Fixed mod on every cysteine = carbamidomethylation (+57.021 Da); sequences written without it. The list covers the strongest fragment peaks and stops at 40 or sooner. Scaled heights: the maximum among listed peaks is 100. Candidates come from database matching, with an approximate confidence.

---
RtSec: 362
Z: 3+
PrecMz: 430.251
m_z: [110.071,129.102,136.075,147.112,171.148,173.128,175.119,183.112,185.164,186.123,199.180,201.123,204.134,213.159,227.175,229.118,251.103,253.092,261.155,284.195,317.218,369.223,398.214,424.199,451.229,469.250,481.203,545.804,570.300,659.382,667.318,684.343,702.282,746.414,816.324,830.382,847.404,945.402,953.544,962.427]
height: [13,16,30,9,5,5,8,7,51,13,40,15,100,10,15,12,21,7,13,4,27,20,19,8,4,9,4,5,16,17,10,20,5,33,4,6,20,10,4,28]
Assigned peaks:
mz,ion
175.119,y(1)
369.223,y(3)
953.544,y(8)
545.804,y(9)²⁺
451.229,b(4)
171.148,a(2)
110.071,imm(H)
Match: VVHDLDKLPPR (highly likely)
PTMs: none
Observed mass: 1287.731 Da
Order not fixed by the main ion series: L5-L8

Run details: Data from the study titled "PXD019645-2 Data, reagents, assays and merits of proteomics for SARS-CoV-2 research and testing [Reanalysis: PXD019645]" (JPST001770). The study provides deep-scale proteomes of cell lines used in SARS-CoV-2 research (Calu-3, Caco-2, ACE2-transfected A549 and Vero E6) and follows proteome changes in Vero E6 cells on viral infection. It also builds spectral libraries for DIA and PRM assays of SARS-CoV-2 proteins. Enzyme used for proteolysis: trypsin. Recorded on Orbitrap Fusion Lumos.